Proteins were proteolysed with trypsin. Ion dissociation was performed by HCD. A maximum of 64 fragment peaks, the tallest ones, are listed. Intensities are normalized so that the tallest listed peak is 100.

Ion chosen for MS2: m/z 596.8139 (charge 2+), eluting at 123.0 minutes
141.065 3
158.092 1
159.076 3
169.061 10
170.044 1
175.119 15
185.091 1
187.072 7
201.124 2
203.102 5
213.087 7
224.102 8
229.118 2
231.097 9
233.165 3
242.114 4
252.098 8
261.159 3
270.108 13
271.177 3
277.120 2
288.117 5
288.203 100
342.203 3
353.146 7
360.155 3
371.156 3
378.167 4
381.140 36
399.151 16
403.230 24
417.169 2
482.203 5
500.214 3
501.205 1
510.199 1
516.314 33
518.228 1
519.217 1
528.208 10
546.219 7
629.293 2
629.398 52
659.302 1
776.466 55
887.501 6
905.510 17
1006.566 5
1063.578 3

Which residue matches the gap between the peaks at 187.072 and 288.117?
The observed gap, 101.045, agrees with the residue mass of threonine (T), 101.048.

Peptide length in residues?
10 residues in total.

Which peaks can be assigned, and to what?
175.119 is y1 +R | 288.203 is y2 +I | 403.230 is y3 +D | 516.314 is y4 +L | 629.398 is y5 +L | 776.466 is y6 +F | 905.510 is y7 +E | 1063.578 is y9 +GT | 187.072 is b2 +EG | 288.117 is b3 +T | 158.092 is y1-NH3 | 271.177 is y2-NH3 | 887.501 is y7-H2O | 169.061 is b2-H2O | 270.108 is b3-H2O | 399.151 is b4-H2O | 546.219 is b5-H2O | 659.302 is b6-H2O | 159.076 is a2 | 201.124 is int. LD-CO | 203.102 is int. TE-CO | 213.087 is int. TE-H2O | 229.118 is int. LD | 231.097 is int. TE | 233.165 is int. FL-CO | 261.159 is int. FL | 277.120 is int. EF | 342.203 is int. LLD | 360.155 is int. TEF-H2O | 378.167 is int. TEF

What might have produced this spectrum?
  EGTEFLLDIR (99%)

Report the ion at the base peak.
The annotation at m/z 288.203 is y2, which stands for the last 2 residues (IR), charge 1+.

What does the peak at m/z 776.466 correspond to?
The peak at m/z 776.466 belongs to y6, i.e. the last 6 residues (FLLDIR), charge 1+.

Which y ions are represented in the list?
y1, y2, y3, y4, y5, y6, y7 and y9.

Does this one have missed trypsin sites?
No, none.